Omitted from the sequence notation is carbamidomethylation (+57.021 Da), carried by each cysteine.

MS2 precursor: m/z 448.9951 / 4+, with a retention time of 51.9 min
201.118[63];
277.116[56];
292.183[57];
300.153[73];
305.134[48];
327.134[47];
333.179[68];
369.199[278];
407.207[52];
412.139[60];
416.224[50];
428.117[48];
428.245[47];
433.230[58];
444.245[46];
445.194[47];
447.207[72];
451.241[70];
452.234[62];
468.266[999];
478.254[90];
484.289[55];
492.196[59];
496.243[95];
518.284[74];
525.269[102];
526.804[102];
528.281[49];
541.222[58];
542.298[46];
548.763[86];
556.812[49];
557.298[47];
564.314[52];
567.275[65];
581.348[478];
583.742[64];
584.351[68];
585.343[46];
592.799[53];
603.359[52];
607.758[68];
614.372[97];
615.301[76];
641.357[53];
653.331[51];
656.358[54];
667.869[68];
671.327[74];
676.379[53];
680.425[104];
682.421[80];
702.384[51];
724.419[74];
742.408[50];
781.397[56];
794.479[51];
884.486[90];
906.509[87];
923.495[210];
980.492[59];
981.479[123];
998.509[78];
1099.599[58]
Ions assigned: {"y3": 369.20, "y4": 468.27, "y5": 581.35, "y6": 680.43, "y7": 794.48, "y8": 923.50, "y4-NH3": 451.24, "y5-NH3": 564.31, "b9-H2O": 981.48, "b10-NH3^2": 548.76, "int LEG": 300.15}
Likeliest peptide: VDDLEGLKENVIVGHR
Estimated confidence: very likely
PTMs: none
Elemental formula: C77H129N23O26
Calculated mass: 1791.9479 Da
Error: +1.9 ppm
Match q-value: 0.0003
Protein: DNA-directed RNA polymerase subunit beta' (rpoC, A5FIJ4)
Residues: 1388-1403
Precursor neutral mass: 1791.951 Da

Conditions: Organism(s): Flavobacterium johnsoniae. Sample conditions: medium: CYE medium. Proteolysis: trypsin. The instrument was timsTOF Pro.